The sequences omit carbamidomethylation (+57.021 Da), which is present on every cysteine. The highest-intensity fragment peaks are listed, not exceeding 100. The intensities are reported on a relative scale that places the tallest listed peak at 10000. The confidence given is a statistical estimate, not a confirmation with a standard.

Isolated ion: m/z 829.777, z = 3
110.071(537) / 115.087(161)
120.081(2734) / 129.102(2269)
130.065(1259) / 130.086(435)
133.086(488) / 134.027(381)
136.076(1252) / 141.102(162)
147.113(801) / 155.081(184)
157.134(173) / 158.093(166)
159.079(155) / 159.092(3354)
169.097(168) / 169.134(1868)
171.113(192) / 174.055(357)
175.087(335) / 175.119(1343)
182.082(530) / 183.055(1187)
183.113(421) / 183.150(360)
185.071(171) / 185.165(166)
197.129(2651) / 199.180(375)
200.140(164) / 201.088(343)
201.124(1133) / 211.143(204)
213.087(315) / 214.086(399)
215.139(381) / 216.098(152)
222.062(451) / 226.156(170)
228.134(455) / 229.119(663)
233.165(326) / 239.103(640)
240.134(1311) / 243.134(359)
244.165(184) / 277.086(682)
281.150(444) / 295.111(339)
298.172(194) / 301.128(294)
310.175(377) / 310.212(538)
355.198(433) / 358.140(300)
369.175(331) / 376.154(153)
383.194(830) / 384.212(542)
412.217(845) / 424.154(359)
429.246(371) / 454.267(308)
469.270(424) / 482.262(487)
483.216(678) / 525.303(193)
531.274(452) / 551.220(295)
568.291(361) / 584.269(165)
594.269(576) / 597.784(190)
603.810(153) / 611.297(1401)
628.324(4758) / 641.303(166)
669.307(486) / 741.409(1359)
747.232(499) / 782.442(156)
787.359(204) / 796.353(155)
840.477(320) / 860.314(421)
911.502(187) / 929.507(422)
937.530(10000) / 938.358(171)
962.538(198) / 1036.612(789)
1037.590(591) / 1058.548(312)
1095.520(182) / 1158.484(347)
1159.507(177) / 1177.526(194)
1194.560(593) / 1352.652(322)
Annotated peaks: 175.119 = y1 +R; 531.274 = y4 +PCV; 628.324 = y5 +P; 741.409 = y6 +L; 840.477 = y7 +V; 937.530 = y8 +P; 469.270 = y8²⁺; 355.198 = b3 +EKP; 454.267 = b4 +V; 782.442 = b7 +TNL; 929.507 = b8 +F; 1352.652 = b11 +FM(ox)E; 158.093 = y1-NH3; 611.297 = y5-NH3; 240.134 = b2-H2O; 169.097 = b3-H2O²⁺; 911.502 = b8-H2O; 169.134 = internal-PV-CO; 183.113 = internal-VT-H2O; 183.150 = internal-LP-CO; 197.129 = internal-PV; 200.140 = internal-NL-CO; 201.124 = internal-VT; 211.143 = internal-LP; 216.098 = internal-TN; 226.156 = internal-KP; 228.134 = internal-NL; 229.119 = internal-EV; 277.086 = internal-M(ox)E; 295.111 = internal-FM(ox); 310.212 = internal-PVL; 376.154 = internal-M(ox)EV; 412.217 = internal-PVTN; 424.154 = internal-FM(ox)E; 525.303 = internal-PVTNL; 120.081 = Imm-F
Match: EKPVTNLFFM(ox)EVVPVLPPCVR
ID confidence: 99%
Formula: C115H183N27O30S2 | Theoretical neutral mass: 2486.3066 Da | Share of listed intensity explained: 55% | Bond coverage: 11 of 20 | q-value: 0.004

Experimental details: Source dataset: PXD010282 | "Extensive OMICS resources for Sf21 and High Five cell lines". Species in the dataset: Spodoptera frugiperda and Trichoplusia ni. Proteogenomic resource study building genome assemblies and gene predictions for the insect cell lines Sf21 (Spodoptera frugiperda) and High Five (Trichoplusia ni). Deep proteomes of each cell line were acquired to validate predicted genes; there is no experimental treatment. Sample conditions: strain: Sf21; material: cells; extract: tryptic peptides, high pH reversed-phase prefractionated; method: MaxQuant Andromeda peak list, HCD FTMS. The proteins underwent trypsin digestion. Multiply charged fragments may be listed at their singly charged m/z, since the data were charge-deconvoluted.